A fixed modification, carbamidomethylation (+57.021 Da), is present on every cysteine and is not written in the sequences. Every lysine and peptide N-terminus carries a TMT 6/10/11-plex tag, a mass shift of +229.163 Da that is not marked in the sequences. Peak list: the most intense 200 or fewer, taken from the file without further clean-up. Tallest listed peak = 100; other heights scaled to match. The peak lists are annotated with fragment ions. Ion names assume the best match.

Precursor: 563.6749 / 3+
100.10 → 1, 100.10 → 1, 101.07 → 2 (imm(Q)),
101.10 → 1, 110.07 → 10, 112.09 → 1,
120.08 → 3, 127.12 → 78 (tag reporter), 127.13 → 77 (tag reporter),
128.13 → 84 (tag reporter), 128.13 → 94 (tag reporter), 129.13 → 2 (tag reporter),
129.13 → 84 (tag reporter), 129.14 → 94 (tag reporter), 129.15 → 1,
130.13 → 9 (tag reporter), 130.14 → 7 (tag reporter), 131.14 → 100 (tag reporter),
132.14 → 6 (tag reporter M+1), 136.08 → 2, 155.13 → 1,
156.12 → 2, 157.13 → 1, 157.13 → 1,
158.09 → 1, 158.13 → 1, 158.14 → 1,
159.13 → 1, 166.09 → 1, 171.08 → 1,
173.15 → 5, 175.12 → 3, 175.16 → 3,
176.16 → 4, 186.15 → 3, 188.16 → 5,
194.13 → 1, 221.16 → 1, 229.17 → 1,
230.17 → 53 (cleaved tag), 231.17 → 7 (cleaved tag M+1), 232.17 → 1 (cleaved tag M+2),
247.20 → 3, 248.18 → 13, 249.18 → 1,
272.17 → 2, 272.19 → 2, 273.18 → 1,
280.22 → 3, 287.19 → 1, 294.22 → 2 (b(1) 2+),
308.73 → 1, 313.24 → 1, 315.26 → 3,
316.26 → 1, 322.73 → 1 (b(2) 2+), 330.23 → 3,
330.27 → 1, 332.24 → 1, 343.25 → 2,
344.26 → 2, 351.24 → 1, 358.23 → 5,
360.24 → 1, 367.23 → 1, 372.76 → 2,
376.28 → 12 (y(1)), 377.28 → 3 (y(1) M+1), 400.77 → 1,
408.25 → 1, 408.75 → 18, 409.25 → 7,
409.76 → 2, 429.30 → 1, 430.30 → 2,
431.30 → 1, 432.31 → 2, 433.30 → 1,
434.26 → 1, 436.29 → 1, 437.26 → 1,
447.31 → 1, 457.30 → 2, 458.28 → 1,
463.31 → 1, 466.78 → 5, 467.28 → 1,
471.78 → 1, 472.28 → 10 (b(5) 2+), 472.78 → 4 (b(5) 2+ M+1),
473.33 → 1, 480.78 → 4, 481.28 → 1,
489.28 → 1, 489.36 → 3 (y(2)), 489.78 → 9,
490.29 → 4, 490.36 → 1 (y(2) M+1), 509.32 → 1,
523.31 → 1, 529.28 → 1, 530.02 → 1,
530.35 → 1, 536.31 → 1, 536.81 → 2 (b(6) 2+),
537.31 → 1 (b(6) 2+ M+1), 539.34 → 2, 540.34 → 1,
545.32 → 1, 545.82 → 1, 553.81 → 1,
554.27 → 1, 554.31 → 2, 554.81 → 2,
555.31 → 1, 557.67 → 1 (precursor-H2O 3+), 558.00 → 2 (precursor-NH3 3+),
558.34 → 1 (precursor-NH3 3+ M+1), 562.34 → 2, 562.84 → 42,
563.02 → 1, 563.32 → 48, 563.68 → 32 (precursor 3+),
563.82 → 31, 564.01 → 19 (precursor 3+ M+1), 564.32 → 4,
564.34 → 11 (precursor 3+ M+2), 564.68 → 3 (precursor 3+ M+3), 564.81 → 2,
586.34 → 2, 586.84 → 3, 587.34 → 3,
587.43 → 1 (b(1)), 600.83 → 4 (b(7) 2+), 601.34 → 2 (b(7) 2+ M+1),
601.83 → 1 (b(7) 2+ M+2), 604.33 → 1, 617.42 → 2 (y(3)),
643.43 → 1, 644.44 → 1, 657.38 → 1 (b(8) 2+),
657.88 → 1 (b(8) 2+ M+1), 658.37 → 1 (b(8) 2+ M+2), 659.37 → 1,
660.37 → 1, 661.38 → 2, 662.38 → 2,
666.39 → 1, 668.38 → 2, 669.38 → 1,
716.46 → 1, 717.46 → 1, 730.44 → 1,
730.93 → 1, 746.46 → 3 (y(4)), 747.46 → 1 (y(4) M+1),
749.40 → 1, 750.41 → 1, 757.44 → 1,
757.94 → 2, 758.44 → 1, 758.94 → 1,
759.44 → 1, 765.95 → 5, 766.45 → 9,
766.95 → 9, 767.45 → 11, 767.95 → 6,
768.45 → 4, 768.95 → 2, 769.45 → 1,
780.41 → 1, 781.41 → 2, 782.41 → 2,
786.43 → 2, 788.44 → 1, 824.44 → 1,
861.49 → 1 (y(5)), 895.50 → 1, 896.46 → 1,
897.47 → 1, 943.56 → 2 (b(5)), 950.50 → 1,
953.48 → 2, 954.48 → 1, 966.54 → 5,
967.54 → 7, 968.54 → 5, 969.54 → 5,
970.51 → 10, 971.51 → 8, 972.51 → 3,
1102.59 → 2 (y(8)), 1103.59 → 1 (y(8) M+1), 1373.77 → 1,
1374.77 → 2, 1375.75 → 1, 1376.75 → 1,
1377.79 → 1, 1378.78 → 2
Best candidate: KGPSDEQLK
Estimated probability: 90%
Other contenders: none close
PTMs: only the fixed ones
Formula: C66[13C]12H132N15[15N]3O22
Backbone bonds with an ion: 7 of 8
Residues the ladder does not order: P3-S4

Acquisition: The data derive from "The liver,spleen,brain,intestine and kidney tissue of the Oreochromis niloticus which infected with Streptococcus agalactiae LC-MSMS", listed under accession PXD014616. The sample was taken from Oreochromis niloticus niloticus. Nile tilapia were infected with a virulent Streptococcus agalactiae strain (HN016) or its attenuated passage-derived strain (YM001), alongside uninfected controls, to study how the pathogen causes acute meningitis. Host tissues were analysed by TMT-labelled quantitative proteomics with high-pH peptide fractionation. Sample conditions: fraction: 10. Cleavage enzyme: trypsin. Measured on Q Exactive (HCD).